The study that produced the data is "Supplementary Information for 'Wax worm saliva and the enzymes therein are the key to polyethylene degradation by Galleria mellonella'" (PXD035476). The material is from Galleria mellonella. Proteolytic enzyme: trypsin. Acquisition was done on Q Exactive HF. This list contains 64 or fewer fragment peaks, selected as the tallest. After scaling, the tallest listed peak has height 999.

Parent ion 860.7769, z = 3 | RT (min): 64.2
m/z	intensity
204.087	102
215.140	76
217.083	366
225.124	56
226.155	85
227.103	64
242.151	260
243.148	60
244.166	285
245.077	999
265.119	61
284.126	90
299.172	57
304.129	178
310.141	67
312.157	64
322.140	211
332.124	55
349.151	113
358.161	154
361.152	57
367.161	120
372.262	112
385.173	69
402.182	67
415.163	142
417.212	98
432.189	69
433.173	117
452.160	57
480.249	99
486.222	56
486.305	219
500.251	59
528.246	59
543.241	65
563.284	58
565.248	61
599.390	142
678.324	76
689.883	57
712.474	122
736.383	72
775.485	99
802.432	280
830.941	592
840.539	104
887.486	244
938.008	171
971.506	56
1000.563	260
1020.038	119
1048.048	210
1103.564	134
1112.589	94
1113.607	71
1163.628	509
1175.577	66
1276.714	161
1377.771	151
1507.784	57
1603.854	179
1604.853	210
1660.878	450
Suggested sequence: N[Deamidated]EIQGYTIGPETIYC[Carbamidomethyl]QLINKPK
ID confidence: 0.95
Close rivals: nothing close
Calculated mass: 2579.2941 Da
Error: +5.7 ppm
Explained intensity: 79%
Backbone bonds with an ion: 18 of 21
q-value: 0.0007
From protein: Juvenile hormone-binding protein-like (LOC113509632, A0A6J1W7P3)
Location: 154-175
Organism: Galleria mellonella
Residues whose order the peaks leave open: N1-E2, P10-E11, P21-K22
Peak identities: 215.140 int TI, 217.083 a2, 226.155 y2-H2O, 227.103 int PE, 242.151 int IQ, 243.148 int NK, 244.166 y2, 245.077 b2, 265.119 int YT, 284.126 int GPE, 299.172 int IQG, 304.129 int GYT-H2O, 322.140 int GYT, 349.151 int QGY, 358.161 b3, 372.262 y3, 385.173 int GPET, 402.182 int C[Carbamidomethyl]QL, 452.160 int YC[Carbamidomethyl]Q, 486.222 b4, 486.305 y4, 543.241 b5, 565.248 int IYC[Carbamidomethyl]Q, 599.390 y5, 712.474 y6, 802.432 y13^2, 830.941 y14^2, 840.539 y7, 887.486 y15^2, 938.008 y16^2, 1000.563 y8, 1048.048 y18^2, 1103.564 y19-NH3^2, 1163.628 y9, 1276.714 y10, 1377.771 y11, 1603.854 y13, 1604.853 y13 13C, 1660.878 y14